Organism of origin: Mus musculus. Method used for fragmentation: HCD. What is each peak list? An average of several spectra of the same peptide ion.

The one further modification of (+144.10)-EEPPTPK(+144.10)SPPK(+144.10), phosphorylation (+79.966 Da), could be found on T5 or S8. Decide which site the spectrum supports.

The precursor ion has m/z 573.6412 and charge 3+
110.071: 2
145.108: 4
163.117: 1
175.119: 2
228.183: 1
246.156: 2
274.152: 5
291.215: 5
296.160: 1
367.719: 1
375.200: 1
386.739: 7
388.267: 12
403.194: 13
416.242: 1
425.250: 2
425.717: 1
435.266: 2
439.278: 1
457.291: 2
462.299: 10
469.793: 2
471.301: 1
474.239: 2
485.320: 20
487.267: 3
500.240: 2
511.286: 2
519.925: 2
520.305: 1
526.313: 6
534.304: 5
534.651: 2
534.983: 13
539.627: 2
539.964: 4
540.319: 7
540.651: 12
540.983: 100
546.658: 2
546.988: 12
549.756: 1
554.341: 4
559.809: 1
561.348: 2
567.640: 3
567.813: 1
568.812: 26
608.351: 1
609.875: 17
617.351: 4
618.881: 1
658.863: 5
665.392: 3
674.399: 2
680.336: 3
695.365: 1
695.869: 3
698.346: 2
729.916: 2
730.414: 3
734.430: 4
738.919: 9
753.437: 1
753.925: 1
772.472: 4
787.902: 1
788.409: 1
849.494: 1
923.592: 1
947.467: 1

Take y6(2+) at 511.286, b7(2+) at 534.304 and b5 at 698.346: this evidence fits S8 and not T5. The residue carrying it is S8: (+144.10)-EEPPTPK(+144.10)S(+79.97)PPK(+144.10).

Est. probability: 99%
Peak annotations: y1 +K(+144.10) 291.215; y2 +P 388.267; y3 +P 485.320; y6(2+) +PK(+144.10)S(+79.97) 511.286; y9(2+) +PPT 658.863; b1 +(+144.10)-E 274.152; b2 +E 403.194; b5 +PPT 698.346; b7(2+) +PK(+144.10) 534.304; y4-98 554.341; y6-98 923.592; y6-98(2+) 462.299; y8-98(2+) 561.348; y9-98(2+) 609.875; y10-98(2+) 674.399; b5-18 680.336; b8-98(2+) 568.812; a1 246.156; a2 375.200; precursor-98(3+) 540.983; precursor-18(3+) 567.640; int(PPT) 296.160; int(TPK(+144.10)) 471.301; whole tag 145.108